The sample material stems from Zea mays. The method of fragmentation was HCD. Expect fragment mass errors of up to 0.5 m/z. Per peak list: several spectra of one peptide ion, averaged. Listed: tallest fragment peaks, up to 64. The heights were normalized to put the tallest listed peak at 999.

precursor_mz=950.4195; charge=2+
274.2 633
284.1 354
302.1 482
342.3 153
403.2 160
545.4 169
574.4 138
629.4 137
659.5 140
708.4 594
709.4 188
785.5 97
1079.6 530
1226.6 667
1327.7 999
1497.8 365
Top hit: DWTGLTFEEIMDEADK
Match probability: 0.90
Competing matches: n/a
Elemental formula: C83H122N18O31S
Order not fixed by the main ion series: D1-W2, G4-L5, F7-I10, M11-K16
Ions assigned: 708.4: y6; 1226.6: y10; 1327.7: y11; 1497.8: y13; 302.1: b2; 403.2: b3; 284.1: b2-H2O; 274.2: a2; 545.4: a5; 1079.6: y9 or b9; 709.4: y6 13C